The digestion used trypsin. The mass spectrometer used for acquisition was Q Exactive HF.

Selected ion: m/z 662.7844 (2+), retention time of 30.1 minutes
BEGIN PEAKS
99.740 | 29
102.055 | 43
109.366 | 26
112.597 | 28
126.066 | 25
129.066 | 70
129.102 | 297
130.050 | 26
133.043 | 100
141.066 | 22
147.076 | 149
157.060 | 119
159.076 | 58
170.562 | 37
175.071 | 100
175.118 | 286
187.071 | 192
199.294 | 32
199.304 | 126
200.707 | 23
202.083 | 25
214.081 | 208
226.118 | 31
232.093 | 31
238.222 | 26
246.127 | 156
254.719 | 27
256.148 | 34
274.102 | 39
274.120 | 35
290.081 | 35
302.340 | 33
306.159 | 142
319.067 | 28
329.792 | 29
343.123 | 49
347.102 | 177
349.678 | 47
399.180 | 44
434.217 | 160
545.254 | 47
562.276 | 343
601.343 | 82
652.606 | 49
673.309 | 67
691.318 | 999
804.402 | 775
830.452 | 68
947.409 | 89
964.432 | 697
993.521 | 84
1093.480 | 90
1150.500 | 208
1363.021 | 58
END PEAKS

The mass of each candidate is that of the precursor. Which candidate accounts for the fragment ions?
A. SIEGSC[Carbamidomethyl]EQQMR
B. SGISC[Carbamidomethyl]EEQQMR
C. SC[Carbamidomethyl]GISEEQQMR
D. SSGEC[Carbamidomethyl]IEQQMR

Option: D; peptide: SSGEC[Carbamidomethyl]IEQQMR.

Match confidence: 99%
Peaks accounted for: [(175.118, "y1"), (306.159, "y2"), (434.217, "y3"), (562.276, "y4"), (691.318, "y5"), (804.402, "y6"), (964.432, "y7"), (1093.480, "y8"), (1150.500, "y9"), (175.071, "b2"), (232.093, "b3"), (545.254, "y4-17"), (673.309, "y5-18"), (947.409, "y7-17"), (157.060, "b2-18"), (214.081, "b3-18"), (343.123, "b4-18"), (147.076, "a2"), (159.076, "internal-GE-28"), (187.071, "internal-GE"), (246.127, "internal-C[Carbamidomethyl]I-28"), (274.102, "internal-SGE"), (274.120, "internal-C[Carbamidomethyl]I"), (290.081, "internal-EC[Carbamidomethyl]"), (347.102, "internal-GEC[Carbamidomethyl]"), (102.055, "immonium E"), (133.043, "immonium C(cam)")]